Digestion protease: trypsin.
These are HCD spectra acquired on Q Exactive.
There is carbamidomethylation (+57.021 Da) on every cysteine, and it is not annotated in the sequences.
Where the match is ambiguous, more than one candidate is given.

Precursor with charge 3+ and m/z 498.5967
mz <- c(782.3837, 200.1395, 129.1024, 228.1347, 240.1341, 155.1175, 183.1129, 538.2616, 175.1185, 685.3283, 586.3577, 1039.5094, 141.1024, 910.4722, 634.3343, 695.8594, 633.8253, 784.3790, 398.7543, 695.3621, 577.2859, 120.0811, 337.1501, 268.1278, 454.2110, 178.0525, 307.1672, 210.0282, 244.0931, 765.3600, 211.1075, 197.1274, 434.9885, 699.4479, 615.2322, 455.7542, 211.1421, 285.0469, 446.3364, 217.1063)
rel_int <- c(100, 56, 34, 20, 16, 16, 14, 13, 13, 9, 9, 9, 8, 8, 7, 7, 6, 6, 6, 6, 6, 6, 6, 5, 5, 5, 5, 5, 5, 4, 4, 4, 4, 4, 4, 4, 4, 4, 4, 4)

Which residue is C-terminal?
Arginine (R)

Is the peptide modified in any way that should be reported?
None.

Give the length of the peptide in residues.
12 residues long.

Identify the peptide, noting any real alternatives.
NLLNEKPFSFER
Match confidence: 99%

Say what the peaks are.
120.08,immonium F
175.12,y1
200.14,a2
211.11,b2-NH3
228.13,b2
244.09,int NE
538.26,y4
577.29,y9^2
633.83,y10^2
685.33,y5
695.36,b6-NH3
765.36,y6-NH3
782.38,y6
910.47,y7
1039.51,y8

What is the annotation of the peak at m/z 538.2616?
The peak at m/z 538.2616 comes from y4, that is, the last 4 residues (SFER), charge 1+.

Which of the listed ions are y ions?
y1, y4, y5, y6, y7, y8, y9 and y10.

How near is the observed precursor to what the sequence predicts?
Expected m/z 498.5964; deviation +0.6 ppm.